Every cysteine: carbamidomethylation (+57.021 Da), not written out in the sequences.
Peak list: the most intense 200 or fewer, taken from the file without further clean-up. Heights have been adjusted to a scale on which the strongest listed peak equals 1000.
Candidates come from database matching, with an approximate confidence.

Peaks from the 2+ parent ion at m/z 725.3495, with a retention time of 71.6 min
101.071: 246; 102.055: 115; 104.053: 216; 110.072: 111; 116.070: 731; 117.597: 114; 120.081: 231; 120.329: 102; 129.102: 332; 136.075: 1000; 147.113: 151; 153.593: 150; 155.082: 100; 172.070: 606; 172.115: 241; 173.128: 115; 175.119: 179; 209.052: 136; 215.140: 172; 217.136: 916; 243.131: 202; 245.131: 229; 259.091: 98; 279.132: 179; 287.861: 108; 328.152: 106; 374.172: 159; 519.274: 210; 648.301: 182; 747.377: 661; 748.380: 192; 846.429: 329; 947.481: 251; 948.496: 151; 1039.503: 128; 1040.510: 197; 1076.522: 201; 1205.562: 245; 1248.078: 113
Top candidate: MLEETVVEAICR - 0.90
Modifications: only the fixed ones
Precursor error: -11.0 ppm
Share of listed intensity explained: 41%
Cleavages seen: 8 of 11
From protein: Putative Pytoene desaturase (NITMOv2_1425, A0A0K2GB88)
Residues: 293-304
Measured neutral mass: 1448.684 Da
Identified fragments: E immonium 102.06 | M immonium 104.05 | y1 175.12 | a2 217.14 | b2 245.13 | b3 374.17 | y4 519.27 | y5 648.30 | y6 747.38 | y6 M+1 748.38 | y7 846.43 | y8 947.48 | y9 1076.52 | y10 1205.56

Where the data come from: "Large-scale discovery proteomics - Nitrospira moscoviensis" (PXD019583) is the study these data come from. Sample species: Nitrospira moscoviensis. The sample: run type: fraction series; strain: M-1; genome: NZ_CP011801.1; material: cells; medium: NOB mineral salts medium with nitrite; setting: membrane bioreactor, steady state; extract: soluble protein fraction, high pH reversed-phase fractionated; fraction: high pH fraction 4. The protease here was trypsin. What were the spectra measured on? Q Exactive.